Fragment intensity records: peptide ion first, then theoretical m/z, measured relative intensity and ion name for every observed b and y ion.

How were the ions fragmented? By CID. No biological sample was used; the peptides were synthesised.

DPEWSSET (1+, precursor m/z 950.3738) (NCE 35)
342.130 90 = b3; 528.209 270 = b4; 609.251 130 = y5; 615.241 330 = b5
702.273 150 = b6; 738.294 20 = y6; 831.316 999 = b7; 835.347 40 = y7

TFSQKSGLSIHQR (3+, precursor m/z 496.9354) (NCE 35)
175.119 30 = y1; 249.123 140 = b2; 277.164 20 = y4++; 303.178 90 = y2
320.680 60 = y5++; 336.155 20 = b3; 368.685 20 = b7++; 377.222 20 = y6++
405.733 30 = y7++; 425.227 20 = b8++; 440.236 310 = y3; 449.249 80 = y8++
464.214 80 = b4; 468.743 50 = b9++; 513.296 100 = y9++; 525.285 10 = b10++
553.320 70 = y4; 577.325 80 = y10++; 592.309 20 = b5; 593.814 70 = b11++
620.841 999 = y11++; 640.353 100 = y5; 657.844 30 = b12++; 679.341 20 = b6
694.376 80 = y12++; 736.362 40 = b7; 810.458 20 = y7; 849.446 20 = b8
897.490 40 = y8; 936.479 20 = b9; 1049.563 10 = b10

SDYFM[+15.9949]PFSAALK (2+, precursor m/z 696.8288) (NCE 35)
260.197 10 = y2; 331.234 20 = y3; 366.130 110 = b3; 367.216 10 = y7++
402.271 40 = y4; 440.733 10 = y8++; 489.303 90 = y5; 513.198 90 = b4
514.268 60 = y9++; 595.799 380 = y10++; 636.372 10 = y6; 653.313 30 = y11++
660.233 509 = b5; 733.424 999 = y7; 880.460 330 = y8; 904.355 50 = b7
991.387 40 = b8; 1027.528 170 = y9; 1062.424 30 = b9; 1133.461 40 = b10
1190.591 30 = y10; 1246.545 60 = b11

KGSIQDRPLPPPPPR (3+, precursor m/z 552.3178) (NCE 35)
186.124 10 = b2; 233.642 10 = y4++; 272.172 10 = y2; 282.169 30 = y5++
330.695 160 = y6++; 369.224 20 = y3; 386.240 10 = b4; 393.217 30 = b7++
441.743 20 = b8++; 466.277 110 = y4; 498.285 120 = b9++; 514.298 180 = b5
546.812 240 = b10++; 563.330 120 = y5; 571.327 40 = y10++; 595.338 40 = b11++
629.325 40 = b6; 635.357 60 = y11++; 643.864 20 = b12++; 660.383 150 = y6
692.391 80 = b13++; 735.415 170 = y13++; 740.917 40 = b14++; 763.926 999 = y14++
785.426 10 = b7; 870.520 50 = y8; 995.563 50 = b9

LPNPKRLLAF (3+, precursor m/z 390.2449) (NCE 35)
166.086 30 = y1; 422.774 10 = y7++; 466.806 10 = b8++; 479.795 60 = y8++
502.324 90 = b9++; 528.322 999 = y9++

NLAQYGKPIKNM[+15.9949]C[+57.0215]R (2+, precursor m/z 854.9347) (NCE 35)
299.171 80 = b3; 335.150 20 = y2; 427.230 60 = b4; 482.185 20 = y3
531.781 20 = y8++; 557.324 10 = b10++; 560.292 50 = y9++; 590.293 160 = b5
596.228 130 = y4; 641.823 70 = y10++; 647.315 60 = b6; 687.864 20 = b12++
705.853 90 = y11++; 724.323 130 = y5; 741.371 290 = y12++; 767.879 10 = b13++
775.410 90 = b7; 797.913 80 = y13++; 837.407 340 = y6; 872.462 90 = b8
934.460 999 = y7; 985.547 60 = b9; 1062.555 80 = y8; 1113.641 100 = b10
1119.576 330 = y9; 1227.684 20 = b11; 1282.640 160 = y10; 1410.698 50 = y11
1481.735 20 = y12

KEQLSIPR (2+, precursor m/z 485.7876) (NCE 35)
175.119 40 = y1; 258.145 80 = b2; 272.172 270 = y2; 385.256 110 = y3
386.203 50 = b3; 472.288 420 = y4; 499.287 50 = b4; 585.372 350 = y5
586.320 140 = b5; 699.404 120 = b6; 713.430 769 = y6; 796.456 10 = b7
842.473 999 = y7

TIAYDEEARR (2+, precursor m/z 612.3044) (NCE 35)
175.119 120 = y1; 215.139 260 = b2; 286.176 220 = b3; 331.220 999 = y2
388.188 100 = y6++; 402.257 300 = y3; 449.239 50 = b4; 469.720 270 = y7++
505.239 759 = y8++; 525.249 20 = b9++; 531.300 250 = y4; 561.781 270 = y9++
564.266 380 = b5; 660.342 819 = y5; 693.309 30 = b6; 775.369 130 = y6
822.352 30 = b7; 893.389 10 = b8; 938.433 90 = y7; 1009.470 180 = y8
1049.490 559 = b9

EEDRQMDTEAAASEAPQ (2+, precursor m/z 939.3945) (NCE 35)
315.166 120 = y3; 444.209 30 = y4; 531.241 200 = y5; 567.722 20 = b9++
602.278 150 = y6; 603.241 40 = b10++; 638.759 20 = b11++; 658.279 30 = b5
673.315 110 = y7; 674.278 60 = b12++; 717.794 30 = b13++; 744.352 110 = y8
752.838 40 = y14++; 782.315 100 = b14++; 789.320 90 = b6; 810.352 90 = y15++
817.834 470 = b15++; 866.360 200 = b16++; 873.395 50 = y9; 874.873 90 = y16++
904.346 190 = b7; 974.443 30 = y10; 1005.394 80 = b8; 1089.469 40 = y11
1134.437 160 = b9; 1205.474 220 = b10; 1220.510 20 = y12; 1276.511 420 = b11
1347.548 699 = b12; 1348.568 260 = y13; 1434.580 100 = b13; 1563.623 370 = b14
1634.660 999 = b15

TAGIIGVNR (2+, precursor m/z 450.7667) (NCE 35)
173.092 120 = b2; 175.119 20 = y1; 230.114 130 = b3; 279.672 20 = y5++
289.162 60 = y2; 343.198 490 = b4; 364.724 50 = y7++; 388.230 70 = y3
400.243 10 = y8++; 445.252 360 = y4; 456.282 110 = b5; 513.303 30 = b6
558.336 999 = y5; 612.372 40 = b7; 671.420 30 = y6; 728.441 380 = y7